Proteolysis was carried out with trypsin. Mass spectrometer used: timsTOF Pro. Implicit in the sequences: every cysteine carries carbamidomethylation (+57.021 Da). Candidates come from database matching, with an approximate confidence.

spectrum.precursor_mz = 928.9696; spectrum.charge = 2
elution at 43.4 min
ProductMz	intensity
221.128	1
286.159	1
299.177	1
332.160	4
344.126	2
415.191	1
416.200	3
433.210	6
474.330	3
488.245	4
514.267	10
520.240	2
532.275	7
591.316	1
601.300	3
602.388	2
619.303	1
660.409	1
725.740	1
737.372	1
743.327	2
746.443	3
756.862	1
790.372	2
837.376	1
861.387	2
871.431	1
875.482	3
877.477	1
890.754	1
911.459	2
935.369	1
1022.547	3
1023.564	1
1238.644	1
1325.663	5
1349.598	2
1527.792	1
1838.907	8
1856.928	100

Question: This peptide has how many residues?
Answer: Peptide length = 17 residues.

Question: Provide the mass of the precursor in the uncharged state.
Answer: The calculation (m/z − 1.00728) × 2 returns 1855.925 Da.

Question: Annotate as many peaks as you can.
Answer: 474.330 = y4, 602.388 = y5 +Q, 746.443 = y7 +SG, 875.482 = y8 +E, 1022.547 = y9 +F, 1238.644 = y11 +TD, 1325.663 = y12 +S, 332.160 = b3 +PSF, 433.210 = b4 +T, 532.275 = b5 +V, 619.303 = b6 +S, 871.431 = y16-H2O²⁺, 415.191 = b4-H2O, 514.267 = b5-H2O, 601.300 = b6-H2O, 591.316 = a6, 1856.928 = parent

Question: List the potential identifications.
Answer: PSFTVSTDFESGQTILK
Assignment confidence: 0.99

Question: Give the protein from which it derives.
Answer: Elongation factor G (fusA, B8H414), residues 436 to 452.